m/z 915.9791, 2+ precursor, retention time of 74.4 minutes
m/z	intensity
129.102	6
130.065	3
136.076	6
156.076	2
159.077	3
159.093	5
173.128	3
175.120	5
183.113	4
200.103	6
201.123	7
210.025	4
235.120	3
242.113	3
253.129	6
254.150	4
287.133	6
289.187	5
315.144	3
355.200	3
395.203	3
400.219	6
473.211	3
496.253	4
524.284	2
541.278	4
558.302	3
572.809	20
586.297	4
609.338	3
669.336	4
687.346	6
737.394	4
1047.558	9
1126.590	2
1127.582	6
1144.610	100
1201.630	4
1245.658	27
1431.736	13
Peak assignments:
175.12  y1
395.20  y3
496.25  y4
609.34  y5
737.39  y6
1047.56  y9
524.28  y9^2
1144.61  y10
572.81  y10^2
1245.66  y11
1431.74  y12
201.12  b2
400.22  b4
586.30  b5
687.35  b6
1126.59  y10-H2O
1127.58  y10-NH3
183.11  b2-H2O
254.15  b3-H2O
669.34  b6-H2O
173.13  a2
558.30  a5
159.08  SA internal
200.10  AQ internal
287.13  SAQ internal
315.14  QW internal
473.21  SAQW internal
136.08  imm(Y)
159.09  imm(W)
Candidate: LSAQWTPPNVQLTGYR
Estimated confidence: 0.99
Modified residues: none; Elemental formula: C83H127N23O24; Theoretical neutral mass: 1829.9424 Da; Cleavages seen: 10 of 15; Protein: Fibronectin (FN1, P02751); Protein positions: 1829-1844; Protein's organism: Homo sapiens; Neutral mass: 1829.944 Da; Residues the ladder does not order: L1-S2, A3-Q4, P8-V10, G14-Y15

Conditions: The specimen is from Homo sapiens. Sample conditions: material: lung tissue; clinical group: lung adenocarcinoma tumor; method: nanoLC-MS/MS, Q Exactive Plus, data-dependent, label-free. The spectra were recorded with HCD fragmentation.